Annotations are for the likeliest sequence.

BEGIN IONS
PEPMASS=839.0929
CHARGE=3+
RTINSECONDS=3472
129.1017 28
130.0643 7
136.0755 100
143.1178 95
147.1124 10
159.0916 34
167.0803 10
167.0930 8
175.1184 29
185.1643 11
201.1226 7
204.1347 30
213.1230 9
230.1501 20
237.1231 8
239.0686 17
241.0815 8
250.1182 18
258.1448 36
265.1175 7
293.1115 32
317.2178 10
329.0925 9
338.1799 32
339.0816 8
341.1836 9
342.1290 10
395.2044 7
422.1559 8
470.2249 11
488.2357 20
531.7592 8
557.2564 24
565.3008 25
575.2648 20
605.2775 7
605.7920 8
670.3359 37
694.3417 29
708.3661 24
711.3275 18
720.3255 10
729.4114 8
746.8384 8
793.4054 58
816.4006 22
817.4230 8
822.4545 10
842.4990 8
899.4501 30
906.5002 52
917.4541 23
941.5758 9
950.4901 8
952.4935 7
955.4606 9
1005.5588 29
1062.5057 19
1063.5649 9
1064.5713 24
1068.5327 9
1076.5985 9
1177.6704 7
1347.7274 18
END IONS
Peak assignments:
y1 147.11
y2 204.13
y3 317.22
y5 565.30
y6 694.34
y7 793.41
y8 906.50
y9 1005.56
y10 1076.60
b2 258.14
b4 488.24
b5 575.26
b7 816.40
b8 917.45
y1-H2O 129.10
y7-CH4SO 729.41
y8-CH4SO 842.50
b3-H2O 341.18
b4-H2O 470.22
b5-H2O 557.26
b6-H2O 670.34
b8-H2O 899.45
b9-H2O 1062.51
a1 143.12
a2 230.15
int SI 201.12
int TY-CO 237.12
int TY 265.12
int YE 293.11
int YEE 422.16
imm(Y) 136.08
Ranked matches:
* (cam)-ISTESIQTYEETAVIVETM(ox)IGK, probability 65%
* anything else, probability 35%

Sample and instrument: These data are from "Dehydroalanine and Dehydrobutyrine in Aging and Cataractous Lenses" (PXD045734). The sample was taken from Homo sapiens. The sample: material: lens fiber cells; extract: urea-insoluble fraction; lens region: outer nucleus. Peptides were produced with trypsin as the protease. Spectra from Q Exactive, fragmentation method HCD.